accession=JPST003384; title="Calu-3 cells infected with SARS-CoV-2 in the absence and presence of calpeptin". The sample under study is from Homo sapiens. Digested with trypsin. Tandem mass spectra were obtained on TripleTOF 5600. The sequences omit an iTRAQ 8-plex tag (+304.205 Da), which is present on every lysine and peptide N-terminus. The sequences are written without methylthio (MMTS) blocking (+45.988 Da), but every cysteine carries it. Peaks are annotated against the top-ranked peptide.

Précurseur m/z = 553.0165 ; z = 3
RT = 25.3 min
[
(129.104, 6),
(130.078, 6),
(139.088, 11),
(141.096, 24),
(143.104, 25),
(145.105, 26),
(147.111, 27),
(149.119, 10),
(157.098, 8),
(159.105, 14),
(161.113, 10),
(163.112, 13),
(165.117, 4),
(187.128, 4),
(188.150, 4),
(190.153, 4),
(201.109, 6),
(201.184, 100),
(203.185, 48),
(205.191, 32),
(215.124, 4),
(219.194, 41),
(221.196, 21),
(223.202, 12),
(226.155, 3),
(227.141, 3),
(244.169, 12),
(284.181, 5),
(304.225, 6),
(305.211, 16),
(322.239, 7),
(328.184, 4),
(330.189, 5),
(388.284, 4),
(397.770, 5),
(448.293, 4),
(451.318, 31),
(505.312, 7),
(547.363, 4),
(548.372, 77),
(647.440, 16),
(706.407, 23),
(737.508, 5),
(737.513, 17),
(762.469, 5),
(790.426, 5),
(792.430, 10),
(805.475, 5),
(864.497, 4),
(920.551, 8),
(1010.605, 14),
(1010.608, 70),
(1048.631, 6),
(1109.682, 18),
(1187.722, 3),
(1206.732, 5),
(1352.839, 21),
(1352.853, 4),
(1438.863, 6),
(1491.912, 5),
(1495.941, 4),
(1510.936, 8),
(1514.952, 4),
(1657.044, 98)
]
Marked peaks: 451.318 -> y1 | 548.372 -> y2 | 647.440 -> y3 | 762.469 -> y4 | 737.513 -> b1 | 397.770 -> b2++ | 448.293 -> b3++ | 1010.608 -> b4 | 1109.682 -> b5 | 1206.732 -> b6 | 1657.044 -> p | 305.211 -> tag ion
Ranking:
#1 KGTDVPK, probability 99%
Mods: only the fixed ones
Chemical formula: C53[13C]21H129N18[15N]3O20
Theoretical neutral mass: 1656.0338 Da
Precursor mass error: -3.7 ppm
Neutral mass: 1656.028 Da
Residues whose order the peaks leave open: none